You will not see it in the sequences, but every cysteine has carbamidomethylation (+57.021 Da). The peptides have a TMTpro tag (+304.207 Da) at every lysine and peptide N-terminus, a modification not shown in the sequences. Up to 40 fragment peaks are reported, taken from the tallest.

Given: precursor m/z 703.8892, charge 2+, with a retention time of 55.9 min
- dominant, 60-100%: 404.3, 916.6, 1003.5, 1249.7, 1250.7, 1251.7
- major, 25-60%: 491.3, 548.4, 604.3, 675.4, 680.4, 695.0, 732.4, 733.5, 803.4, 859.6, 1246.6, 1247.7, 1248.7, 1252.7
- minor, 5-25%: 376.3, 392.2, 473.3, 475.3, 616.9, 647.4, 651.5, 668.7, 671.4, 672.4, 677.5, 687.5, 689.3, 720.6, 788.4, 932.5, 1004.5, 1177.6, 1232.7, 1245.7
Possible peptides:
1. VAEAPAGFNAR 0.99
Formula: C56[13C]7H100N16[15N]2O18
Calculated monoisotopic mass: 1405.7639 Da
Precursor mass error: -0.0 ppm
Intensity explained: 36%
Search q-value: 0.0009
Protein match: tRNA pseudouridine synthase A (truA, A0A291QDZ6)
Matched peaks: 376.3 [a1], 404.3 [b1], 475.3 [b2], 604.3 [b3], 647.4 [a4], 675.4 [b4], 695.0 [precursor-H2O++], 732.4 [y7], 803.4 [y8], 932.5 [y9], 1003.5 [y10], 1004.5 [y10 isotope], 1232.7 [b10]

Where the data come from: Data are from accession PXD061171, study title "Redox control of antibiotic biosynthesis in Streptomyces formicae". The material is from Streptomyces formicae. Conditions of this sample: material: whole-cell biomass; medium: SFM agar; time: 5 days growth. Proteolysis was carried out with trypsin. These are CID spectra acquired on Orbitrap Eclipse. Fragment masses are of low resolution, good to about 0.5 m/z.